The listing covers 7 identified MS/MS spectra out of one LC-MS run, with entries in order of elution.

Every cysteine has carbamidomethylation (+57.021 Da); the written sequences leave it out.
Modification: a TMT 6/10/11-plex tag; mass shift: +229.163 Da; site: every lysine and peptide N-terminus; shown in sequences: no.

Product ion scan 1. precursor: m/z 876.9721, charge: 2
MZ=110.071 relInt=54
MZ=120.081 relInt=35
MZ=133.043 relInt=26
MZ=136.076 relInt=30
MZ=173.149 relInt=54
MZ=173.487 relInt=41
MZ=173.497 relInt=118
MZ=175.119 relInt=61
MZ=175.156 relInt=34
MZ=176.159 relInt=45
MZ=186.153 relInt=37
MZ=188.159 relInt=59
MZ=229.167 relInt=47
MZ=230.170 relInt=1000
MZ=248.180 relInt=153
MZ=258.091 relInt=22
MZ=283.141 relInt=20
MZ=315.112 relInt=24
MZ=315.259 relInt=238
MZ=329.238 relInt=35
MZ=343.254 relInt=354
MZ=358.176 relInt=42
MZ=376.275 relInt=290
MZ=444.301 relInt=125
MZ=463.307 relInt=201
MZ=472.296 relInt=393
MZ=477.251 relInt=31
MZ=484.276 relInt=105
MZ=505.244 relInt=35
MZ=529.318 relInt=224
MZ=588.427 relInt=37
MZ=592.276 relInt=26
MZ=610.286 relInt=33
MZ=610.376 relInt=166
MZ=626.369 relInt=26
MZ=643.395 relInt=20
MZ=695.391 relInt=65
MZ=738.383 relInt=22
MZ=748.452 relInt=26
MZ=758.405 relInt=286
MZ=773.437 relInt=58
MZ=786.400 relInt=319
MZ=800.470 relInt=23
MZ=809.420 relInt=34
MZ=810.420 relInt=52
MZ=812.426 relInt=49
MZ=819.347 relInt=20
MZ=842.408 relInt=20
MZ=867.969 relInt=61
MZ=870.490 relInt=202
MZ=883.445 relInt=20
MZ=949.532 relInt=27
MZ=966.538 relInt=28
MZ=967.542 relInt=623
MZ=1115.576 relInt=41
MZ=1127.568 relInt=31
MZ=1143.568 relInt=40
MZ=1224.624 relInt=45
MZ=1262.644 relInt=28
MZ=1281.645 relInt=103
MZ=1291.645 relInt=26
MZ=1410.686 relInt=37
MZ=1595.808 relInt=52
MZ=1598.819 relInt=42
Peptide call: LEGPCPPYFSK [0.99]
Formula: C76[13C]8H127N15[15N]2O21S; Calculated mass: 1751.9322 Da; Order not fixed by the main ion series: none
Annotated peaks: 230.170: whole tag; 967.542: y_6; 472.296: b_2; 343.254: b_1; 786.400: b_5; 376.275: y_1; 758.405: a_5; 315.259: a_1; 529.318: b_3; 870.490: y_5; 463.307: y_2; 610.376: y_3; 444.301: a_2; 484.276: y_6^2; 1281.645: y_9; 867.969: precursor-18^2; 773.437: y_4; 1224.624: y_8; 358.176: int PPY; 1115.576: a_8; 1143.568: b_8; 1410.686: y_10; 505.244: int PPYF; 120.081: immonium F; 1127.568: y_7; 136.076: immonium Y; 949.532: y_6-18; 626.369: b_4; 592.276: int PPYFS; 133.043: immonium C(cam); 315.112: int GPC; 258.091: int PC; 883.445: b_6

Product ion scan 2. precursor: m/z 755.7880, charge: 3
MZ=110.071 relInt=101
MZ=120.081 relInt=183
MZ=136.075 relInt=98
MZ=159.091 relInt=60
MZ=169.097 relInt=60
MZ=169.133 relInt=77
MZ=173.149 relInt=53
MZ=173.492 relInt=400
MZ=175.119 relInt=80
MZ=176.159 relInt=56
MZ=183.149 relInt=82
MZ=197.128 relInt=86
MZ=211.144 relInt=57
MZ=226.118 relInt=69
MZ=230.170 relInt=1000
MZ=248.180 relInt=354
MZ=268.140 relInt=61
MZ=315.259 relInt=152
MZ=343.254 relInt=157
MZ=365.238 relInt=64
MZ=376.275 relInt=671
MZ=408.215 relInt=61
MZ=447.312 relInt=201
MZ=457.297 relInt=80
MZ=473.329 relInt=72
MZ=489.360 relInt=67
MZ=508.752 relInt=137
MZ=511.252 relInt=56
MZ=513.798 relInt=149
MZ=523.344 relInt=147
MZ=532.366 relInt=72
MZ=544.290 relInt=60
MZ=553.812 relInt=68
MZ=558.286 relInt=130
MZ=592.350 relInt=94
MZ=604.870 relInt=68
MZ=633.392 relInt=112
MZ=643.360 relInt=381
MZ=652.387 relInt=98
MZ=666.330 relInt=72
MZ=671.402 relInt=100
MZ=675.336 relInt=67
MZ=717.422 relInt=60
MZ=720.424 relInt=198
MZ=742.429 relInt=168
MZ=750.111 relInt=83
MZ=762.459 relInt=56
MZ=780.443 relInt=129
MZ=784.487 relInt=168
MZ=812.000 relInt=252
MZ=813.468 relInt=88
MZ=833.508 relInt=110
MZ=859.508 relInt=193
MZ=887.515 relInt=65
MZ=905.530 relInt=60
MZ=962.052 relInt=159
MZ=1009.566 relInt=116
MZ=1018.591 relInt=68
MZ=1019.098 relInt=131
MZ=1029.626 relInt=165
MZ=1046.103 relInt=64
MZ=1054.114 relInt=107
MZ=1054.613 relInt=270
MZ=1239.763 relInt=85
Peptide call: INADVAGRPLPVISWAK [0.99]
Formula: C99[13C]8H175N25[15N]2O26; Calculated mass: 2264.3411 Da; Order not fixed by the main ion series: A3-D4, G7-R8, P9-L10, P11-V12
Annotated peaks: 230.170: whole tag; 376.275: y_1; 643.360: b_4; 812.000: y_13^2; 447.312: y_2; 720.424: y_4; 742.429: b_5; 1029.626: y_7; 962.052: y_16^2; 343.254: b_1; 315.259: a_1; 513.798: b_8^2; 1009.566: b_8-17; 633.392: y_3; 833.508: y_5; 813.468: b_6; 1239.763: y_9; 750.111: precursor-17^3; 457.297: b_2; 553.812: b_9-17^2; 159.091: immonium W; 762.459: y_12^2

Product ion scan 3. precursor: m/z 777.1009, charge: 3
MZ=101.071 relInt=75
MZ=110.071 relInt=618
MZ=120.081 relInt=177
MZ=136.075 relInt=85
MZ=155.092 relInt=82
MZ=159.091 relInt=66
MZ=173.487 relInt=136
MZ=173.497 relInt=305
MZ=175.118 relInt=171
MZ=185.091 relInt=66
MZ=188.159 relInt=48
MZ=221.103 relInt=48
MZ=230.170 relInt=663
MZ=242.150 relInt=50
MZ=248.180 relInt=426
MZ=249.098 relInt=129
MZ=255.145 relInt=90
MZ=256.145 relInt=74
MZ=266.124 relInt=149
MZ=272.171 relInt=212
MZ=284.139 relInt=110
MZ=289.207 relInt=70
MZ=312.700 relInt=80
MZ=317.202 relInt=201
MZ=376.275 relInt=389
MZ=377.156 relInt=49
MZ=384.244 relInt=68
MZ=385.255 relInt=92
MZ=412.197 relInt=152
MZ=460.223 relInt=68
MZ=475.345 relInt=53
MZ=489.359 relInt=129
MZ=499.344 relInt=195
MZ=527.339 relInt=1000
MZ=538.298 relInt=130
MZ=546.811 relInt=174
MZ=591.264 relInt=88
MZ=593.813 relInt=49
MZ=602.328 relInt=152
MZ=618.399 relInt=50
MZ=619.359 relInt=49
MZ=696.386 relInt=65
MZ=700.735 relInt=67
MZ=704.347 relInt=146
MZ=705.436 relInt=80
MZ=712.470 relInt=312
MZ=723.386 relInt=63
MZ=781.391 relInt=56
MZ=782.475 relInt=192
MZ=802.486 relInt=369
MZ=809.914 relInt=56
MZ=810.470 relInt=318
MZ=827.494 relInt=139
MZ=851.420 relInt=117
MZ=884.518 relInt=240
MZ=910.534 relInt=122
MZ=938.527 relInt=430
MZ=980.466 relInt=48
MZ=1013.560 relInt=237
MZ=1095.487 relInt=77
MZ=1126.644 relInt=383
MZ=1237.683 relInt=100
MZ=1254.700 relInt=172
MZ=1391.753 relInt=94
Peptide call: SPLPWQHQLEGDTLIIPR [0.99]
Formula: C104[13C]4H170N27[15N]O29; Calculated mass: 2328.2793 Da; Order not fixed by the main ion series: P2-L3, P4-W5, T13-I15
Annotated peaks: 527.339: b_3; 230.170: whole tag; 110.071: immonium H; 938.527: b_6; 1126.644: y_10; 810.470: b_5; 712.470: y_6; 884.518: y_8; 1013.560: y_9; 272.171: y_2; 317.202: b_1; 499.344: a_3; 782.475: a_5; 1254.700: y_11; 175.118: y_1; 412.197: int PWQ; 602.328: b_8^2; 266.124: int QH; 827.494: y_7; 538.298: b_7^2; 910.534: a_6; 851.420: b_13-17^2; 284.139: int PW; 1237.683: y_11-17; 1391.753: y_12; 385.255: y_3; 255.145: y_2-17; 101.071: immonium Q; 256.145: int PW-28; 289.207: a_1; 159.091: immonium W; 696.386: y_12^2; 723.386: b_10^2; 242.150: int QL; 593.813: b_8-17^2

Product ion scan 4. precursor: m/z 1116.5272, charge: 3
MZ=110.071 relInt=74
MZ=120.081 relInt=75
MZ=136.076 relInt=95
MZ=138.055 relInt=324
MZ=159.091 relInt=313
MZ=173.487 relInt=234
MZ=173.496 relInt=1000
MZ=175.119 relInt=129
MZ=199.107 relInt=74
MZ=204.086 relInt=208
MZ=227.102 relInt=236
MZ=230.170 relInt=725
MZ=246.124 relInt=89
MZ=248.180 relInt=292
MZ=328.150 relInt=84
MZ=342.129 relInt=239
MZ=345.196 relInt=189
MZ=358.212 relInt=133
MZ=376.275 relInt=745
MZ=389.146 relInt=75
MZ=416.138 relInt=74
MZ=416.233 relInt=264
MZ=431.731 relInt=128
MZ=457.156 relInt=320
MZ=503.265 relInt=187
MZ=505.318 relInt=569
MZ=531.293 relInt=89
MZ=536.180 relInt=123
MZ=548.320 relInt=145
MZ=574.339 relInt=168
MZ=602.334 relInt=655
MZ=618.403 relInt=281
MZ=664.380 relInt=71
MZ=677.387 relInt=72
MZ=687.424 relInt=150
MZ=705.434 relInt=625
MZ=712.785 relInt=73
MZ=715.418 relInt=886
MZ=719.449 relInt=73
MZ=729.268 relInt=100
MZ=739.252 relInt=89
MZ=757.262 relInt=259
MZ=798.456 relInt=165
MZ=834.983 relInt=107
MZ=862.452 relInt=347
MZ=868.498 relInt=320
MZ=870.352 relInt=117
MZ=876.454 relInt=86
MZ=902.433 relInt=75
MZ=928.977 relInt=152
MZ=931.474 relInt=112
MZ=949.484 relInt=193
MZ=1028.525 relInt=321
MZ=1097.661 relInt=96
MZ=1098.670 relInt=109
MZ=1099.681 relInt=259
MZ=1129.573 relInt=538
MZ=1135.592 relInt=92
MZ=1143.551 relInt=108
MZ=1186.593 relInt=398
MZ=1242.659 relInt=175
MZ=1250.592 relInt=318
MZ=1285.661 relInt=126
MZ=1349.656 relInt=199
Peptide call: ADSVIM[Oxidation]SWDVPEDDGGGEITCYSIEK [0.99]
Formula: C138[13C]8H225N31[15N]2O52S2; Calculated mass: 3346.5627 Da; Order not fixed by the main ion series: A1-D2, W8-D9, P11-E18
Annotated peaks: 715.418: b_5; 376.275: y_1; 230.170: whole tag; 602.334: b_4; 705.434: y_4; 505.318: y_2; 1129.573: y_7; 1186.593: b_9-64; 862.452: b_6; 1028.525: y_6; 457.156: int PEDD; 868.498: y_5; 1250.592: b_9; 159.091: immonium W; 618.403: y_3; 416.233: b_2; 342.129: int PED; 227.102: int PE; 1349.656: b_10; 949.484: b_7; 503.265: b_3; 1242.659: y_8; 574.339: a_4; 798.456: b_6-64; 687.424: y_4-18; 1285.661: b_10-64; 536.180: int M[Oxidation]SWD; 931.474: b_7-18; 136.076: immonium Y; 389.146: int SWD; 199.107: int PE-28

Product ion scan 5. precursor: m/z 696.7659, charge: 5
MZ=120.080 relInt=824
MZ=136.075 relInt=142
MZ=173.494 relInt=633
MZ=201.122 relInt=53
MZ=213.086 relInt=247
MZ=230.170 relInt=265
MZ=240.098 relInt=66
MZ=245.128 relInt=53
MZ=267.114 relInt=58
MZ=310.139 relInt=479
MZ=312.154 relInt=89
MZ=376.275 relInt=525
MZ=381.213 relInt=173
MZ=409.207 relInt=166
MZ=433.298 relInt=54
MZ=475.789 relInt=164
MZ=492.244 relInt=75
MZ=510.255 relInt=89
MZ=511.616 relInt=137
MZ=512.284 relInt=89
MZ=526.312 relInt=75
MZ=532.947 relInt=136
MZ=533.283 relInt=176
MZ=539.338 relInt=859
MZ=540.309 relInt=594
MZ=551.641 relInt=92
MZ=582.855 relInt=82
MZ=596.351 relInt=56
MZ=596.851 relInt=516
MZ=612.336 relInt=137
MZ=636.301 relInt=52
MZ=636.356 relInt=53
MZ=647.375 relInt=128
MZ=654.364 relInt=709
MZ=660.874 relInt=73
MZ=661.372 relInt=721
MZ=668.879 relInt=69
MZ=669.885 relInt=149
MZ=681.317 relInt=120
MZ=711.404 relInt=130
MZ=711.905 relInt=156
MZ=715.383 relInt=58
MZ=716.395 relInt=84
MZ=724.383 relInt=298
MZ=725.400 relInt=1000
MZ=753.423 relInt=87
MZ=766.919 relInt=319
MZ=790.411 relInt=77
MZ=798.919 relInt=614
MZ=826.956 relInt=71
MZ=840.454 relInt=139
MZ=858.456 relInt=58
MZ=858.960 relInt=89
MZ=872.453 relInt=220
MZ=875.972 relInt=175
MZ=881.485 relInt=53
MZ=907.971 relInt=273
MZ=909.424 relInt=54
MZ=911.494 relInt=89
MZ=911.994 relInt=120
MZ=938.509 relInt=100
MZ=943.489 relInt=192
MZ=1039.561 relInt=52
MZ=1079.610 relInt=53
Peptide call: FSKEEIEQM[Oxidation]FAAFPPDVTGNLDYK [0.99]
Formula: C151[13C]12H246N31[15N]3O47S; Calculated mass: 3478.7939 Da; Order not fixed by the main ion series: F1-E4, P14-V17, N20-L21
Annotated peaks: 725.400: b_8^2; 539.338: y_2; 120.080: immonium F; 661.372: b_7^2; 654.364: y_3; 798.919: b_9^2; 540.309: b_5^2; 376.275: y_1; 596.851: b_6^2; 310.139: int PPD; 724.383: y_11^2; 907.971: b_11^2; 230.170: whole tag; 213.086: int PD; 872.453: b_10^2; 943.489: b_12^2; 409.207: int PPDV; 475.789: b_4^2; 136.075: immonium Y; 938.509: y_6; 312.154: int PDV; 510.255: int PPDVT; 716.395: b_8-18^2; 790.411: b_9-17^2; 715.383: y_11-18^2; 636.356: y_3-18; 201.122: int VT; 245.128: int FP; 881.485: y_5; 1079.610: b_5; 1039.561: y_7

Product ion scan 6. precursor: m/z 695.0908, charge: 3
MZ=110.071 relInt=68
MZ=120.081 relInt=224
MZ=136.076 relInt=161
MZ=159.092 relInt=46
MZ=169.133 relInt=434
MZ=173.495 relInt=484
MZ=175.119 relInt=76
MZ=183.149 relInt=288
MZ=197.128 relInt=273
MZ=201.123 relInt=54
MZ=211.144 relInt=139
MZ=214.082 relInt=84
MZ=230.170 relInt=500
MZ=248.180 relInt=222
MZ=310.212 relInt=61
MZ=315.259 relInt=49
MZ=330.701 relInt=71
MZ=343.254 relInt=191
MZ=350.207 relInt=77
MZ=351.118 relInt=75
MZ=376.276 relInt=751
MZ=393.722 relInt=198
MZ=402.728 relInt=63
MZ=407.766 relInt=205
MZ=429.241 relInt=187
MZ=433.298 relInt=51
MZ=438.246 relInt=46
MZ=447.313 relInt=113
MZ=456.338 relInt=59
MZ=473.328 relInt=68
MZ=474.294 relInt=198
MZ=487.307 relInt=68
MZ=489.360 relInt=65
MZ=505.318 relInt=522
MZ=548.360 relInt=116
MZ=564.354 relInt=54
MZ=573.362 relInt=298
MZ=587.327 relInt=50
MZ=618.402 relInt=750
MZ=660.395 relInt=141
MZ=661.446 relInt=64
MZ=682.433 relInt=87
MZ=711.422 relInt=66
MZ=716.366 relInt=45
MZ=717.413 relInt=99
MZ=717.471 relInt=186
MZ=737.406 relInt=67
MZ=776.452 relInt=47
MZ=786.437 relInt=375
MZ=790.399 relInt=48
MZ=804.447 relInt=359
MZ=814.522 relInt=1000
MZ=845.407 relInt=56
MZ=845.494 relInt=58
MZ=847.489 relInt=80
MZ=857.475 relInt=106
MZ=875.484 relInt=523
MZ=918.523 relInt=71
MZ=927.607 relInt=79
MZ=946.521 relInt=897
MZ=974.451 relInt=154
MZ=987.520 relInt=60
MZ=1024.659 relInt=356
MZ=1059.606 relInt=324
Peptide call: LMVSGSAALPLPVLEK [0.99]
Formula: C90[13C]8H169N19[15N]2O25S; Calculated mass: 2082.2528 Da; Order not fixed by the main ion series: none
Annotated peaks: 814.522: y_5; 946.521: b_8; 376.276: y_1; 618.402: y_3; 875.484: b_7; 505.318: y_2; 230.170: whole tag; 169.133: int PV-28; 786.437: b_6-18; 804.447: b_6; 1024.659: y_7; 1059.606: b_9; 573.362: b_3; 183.149: int LP-28; 197.128: int PV; 407.766: y_5^2; 474.294: b_2; 343.254: b_1; 717.471: y_4; 660.395: b_4; 211.144: int LP; 857.475: b_7-18; 717.413: b_5; 847.489: a_7; 927.607: y_6; 918.523: a_8; 487.307: y_2-18; 310.212: int LPV; 315.259: a_1; 776.452: a_6

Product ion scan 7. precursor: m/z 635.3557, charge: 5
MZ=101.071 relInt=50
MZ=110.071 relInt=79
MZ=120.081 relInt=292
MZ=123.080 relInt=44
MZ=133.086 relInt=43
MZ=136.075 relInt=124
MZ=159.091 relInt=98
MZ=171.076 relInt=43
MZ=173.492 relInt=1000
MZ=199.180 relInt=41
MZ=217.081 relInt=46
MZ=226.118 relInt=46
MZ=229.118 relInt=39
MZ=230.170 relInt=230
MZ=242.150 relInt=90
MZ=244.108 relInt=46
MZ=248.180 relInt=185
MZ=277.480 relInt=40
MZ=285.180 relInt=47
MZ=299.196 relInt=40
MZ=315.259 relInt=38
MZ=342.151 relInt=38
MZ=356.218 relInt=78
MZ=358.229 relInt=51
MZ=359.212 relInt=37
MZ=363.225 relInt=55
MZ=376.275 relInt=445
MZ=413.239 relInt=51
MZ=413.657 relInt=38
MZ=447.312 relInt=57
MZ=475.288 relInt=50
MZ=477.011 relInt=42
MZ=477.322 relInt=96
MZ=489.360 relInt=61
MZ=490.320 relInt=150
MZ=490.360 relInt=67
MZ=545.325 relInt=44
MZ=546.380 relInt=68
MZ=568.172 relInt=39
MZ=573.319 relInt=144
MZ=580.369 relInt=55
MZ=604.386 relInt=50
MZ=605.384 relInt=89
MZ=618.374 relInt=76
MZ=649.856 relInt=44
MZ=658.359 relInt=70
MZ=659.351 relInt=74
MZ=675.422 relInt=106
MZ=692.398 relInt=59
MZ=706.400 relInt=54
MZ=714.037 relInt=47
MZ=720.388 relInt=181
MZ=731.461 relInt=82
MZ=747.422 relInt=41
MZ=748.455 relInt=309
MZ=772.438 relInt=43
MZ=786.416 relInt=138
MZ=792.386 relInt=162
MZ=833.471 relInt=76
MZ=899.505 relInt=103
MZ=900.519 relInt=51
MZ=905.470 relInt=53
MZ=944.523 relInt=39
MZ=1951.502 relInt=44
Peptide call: QSGAFLSTSEGLILQLVGDAAHPQFK [0.90]
Formula: C138[13C]8H232N34[15N]2O42; Calculated mass: 3171.7334 Da; Organism: Sus scrofa; Order not fixed by the main ion series: S2-A4, S7-Q15, V17-H22, P23-F25
Annotated peaks: 376.275: y_1; 748.455: y_4; 120.081: immonium F; 230.170: whole tag; 720.388: b_5; 573.319: b_4; 110.071: immonium H; 833.471: b_6; 692.398: a_5; 706.400: y_11^2; 358.229: b_1; 413.239: int EGLI; 101.071: immonium Q; 649.856: y_10^2; 545.325: a_4

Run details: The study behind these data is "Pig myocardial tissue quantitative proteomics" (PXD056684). Source organism: Sus scrofa domesticus. Conditions of this sample: strain: Large White; material: myocardial tissue. The digest was prepared with trypsin. The peptide ions were fragmented by HCD; the mass spectrometer was Orbitrap Fusion.